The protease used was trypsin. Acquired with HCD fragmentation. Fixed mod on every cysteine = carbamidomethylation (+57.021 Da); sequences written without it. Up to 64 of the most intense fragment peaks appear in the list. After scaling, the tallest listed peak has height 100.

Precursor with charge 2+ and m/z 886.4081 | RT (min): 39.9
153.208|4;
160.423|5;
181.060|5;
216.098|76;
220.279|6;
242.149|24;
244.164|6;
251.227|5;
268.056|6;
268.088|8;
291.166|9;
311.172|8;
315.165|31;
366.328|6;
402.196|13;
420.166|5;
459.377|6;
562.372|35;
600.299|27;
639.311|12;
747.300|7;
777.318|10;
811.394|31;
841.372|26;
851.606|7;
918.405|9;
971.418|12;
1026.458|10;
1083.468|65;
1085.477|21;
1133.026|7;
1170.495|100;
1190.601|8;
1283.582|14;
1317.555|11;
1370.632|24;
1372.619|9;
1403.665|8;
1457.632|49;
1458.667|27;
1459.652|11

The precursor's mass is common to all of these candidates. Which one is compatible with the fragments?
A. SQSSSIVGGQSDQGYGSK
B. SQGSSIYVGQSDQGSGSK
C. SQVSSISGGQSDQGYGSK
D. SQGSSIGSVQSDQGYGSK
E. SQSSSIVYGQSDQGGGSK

Answer: C
Totals of matched b and y ions: 6 for A, 2 for B, 12 for C, 4 for D and 3 for E.

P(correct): 0.99
Peak labels: y3 at 291.17, y6 at 639.31, y8 at 841.37, y10 at 1026.46, y11 at 1083.47, y12 at 1170.50, y13 at 1283.58, y14 at 1370.63, y15 at 1457.63, b2 at 216.10, b3 at 315.17, b4 at 402.20